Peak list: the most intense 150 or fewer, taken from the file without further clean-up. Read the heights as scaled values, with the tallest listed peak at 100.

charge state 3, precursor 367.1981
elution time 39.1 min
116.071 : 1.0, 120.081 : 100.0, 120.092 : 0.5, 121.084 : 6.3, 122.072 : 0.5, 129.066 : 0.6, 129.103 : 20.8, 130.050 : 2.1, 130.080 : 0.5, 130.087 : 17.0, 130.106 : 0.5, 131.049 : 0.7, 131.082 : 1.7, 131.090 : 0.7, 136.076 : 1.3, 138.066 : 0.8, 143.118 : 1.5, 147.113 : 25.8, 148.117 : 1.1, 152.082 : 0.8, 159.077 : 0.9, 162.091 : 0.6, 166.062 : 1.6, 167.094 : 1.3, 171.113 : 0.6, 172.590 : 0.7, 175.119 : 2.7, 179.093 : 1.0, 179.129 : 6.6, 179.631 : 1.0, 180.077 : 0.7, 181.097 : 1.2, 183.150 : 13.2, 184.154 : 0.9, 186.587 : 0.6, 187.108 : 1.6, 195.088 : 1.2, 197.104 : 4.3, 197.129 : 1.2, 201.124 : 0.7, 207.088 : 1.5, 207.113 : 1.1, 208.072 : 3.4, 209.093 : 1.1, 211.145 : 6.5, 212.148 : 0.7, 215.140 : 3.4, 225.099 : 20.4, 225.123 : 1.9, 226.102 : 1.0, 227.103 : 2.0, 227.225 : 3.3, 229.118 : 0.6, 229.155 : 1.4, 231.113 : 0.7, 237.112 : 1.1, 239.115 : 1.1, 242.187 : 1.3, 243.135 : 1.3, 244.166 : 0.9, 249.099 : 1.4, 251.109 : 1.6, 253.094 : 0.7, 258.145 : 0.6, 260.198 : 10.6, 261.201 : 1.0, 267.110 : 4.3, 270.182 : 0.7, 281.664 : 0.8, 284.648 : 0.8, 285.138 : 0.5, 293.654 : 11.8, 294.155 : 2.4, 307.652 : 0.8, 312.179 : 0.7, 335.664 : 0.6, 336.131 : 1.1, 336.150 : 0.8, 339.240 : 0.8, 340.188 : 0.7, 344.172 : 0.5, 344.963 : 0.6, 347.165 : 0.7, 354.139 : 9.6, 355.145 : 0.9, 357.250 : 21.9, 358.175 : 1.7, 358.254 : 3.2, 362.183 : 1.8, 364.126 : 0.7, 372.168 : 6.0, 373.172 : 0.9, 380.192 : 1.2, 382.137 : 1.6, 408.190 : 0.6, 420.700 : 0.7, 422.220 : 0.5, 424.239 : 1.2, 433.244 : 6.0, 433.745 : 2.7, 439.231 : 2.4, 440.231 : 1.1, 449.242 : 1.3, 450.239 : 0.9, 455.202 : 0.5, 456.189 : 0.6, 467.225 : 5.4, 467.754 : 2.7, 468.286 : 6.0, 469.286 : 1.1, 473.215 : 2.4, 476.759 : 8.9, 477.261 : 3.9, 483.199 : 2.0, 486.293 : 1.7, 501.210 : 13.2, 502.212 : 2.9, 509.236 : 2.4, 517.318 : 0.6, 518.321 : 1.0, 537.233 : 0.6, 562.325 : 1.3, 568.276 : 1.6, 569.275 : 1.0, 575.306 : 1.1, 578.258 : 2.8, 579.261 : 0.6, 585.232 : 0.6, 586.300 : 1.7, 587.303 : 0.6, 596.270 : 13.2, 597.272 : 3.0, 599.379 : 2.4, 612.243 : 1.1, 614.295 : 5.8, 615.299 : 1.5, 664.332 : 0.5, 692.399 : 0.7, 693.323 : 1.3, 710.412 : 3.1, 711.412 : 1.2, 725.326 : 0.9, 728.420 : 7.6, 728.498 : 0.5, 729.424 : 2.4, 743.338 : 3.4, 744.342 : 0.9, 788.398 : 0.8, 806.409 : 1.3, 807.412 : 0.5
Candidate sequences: {"FSHELEPLK": 0.99}
Molecular formula: C51H78N12O15
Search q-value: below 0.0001
Source protein: Spermatogenesis-associated serine-rich protein 2 (spats2, A2VD26)
Fragment assignments: 120.08 immonium F, 147.11 y1, 357.25 y3, 129.10 y1-H2O, 225.10 SH internal, 130.09 y1-NH3, 183.15 PL-CO internal, 501.21 b4, 260.20 y2, 354.14 SHE internal, 476.76 y8(2+), 728.42 y6, 179.13 y3(2+), 211.15 PL internal, 121.08 immonium F iso1, 468.29 y4-H2O, 433.24 y7(2+), 372.17 b3, 614.30 b5, 467.23 SHEL internal, 267.11 HE internal, 197.10 SH-CO internal, 477.26 y8(2+) iso1, 215.14 EL-CO internal, 743.34 b6, 358.25 y3 iso1, 710.41 y6-H2O, 502.21 b4 iso1, 433.75 y7(2+) iso1, 467.75 y8-H2O(2+), 599.38 y5, 473.22 a4, 509.24 HELE internal, 729.42 y6 iso1, 227.10 EP internal, 483.20 b4-H2O, 225.12 EL-H2O internal, 362.18 HEL-H2O internal, 486.29 y4, 586.30 a5, 251.11 b4(2+), 207.09 SH-H2O internal, 615.30 b5 iso1, 249.10 HE-H2O internal, 243.14 EL internal, 242.19 y2-H2O, 380.19 HEL internal, 424.24 y7-H2O(2+), 711.41 y6-H2O iso1, 239.12 HE-CO internal, 148.12 y1 iso1, 469.29 y4-H2O iso1, 336.13 SHE-H2O internal, 207.11 a2, 209.09 EP-H2O internal, 226.10 SH internal iso1, 261.20 y2 iso1, 179.63 y3(2+) iso1, 355.15 SHE internal iso1, 725.33 b6-H2O, 744.34 b6 iso1, 373.17 b3 iso1, 184.15 PL-CO internal iso1, 307.65 b5(2+), 339.24 y3-H2O, 420.70 b7(2+), 212.15 PL internal iso1, 340.19 LEP internal, 587.30 a5 iso1, 186.59 b3(2+), 344.17 a3

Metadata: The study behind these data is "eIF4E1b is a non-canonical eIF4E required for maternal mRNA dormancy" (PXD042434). Organism of origin: Danio rerio. Cleavage enzyme: trypsin. Fragmentation method: HCD.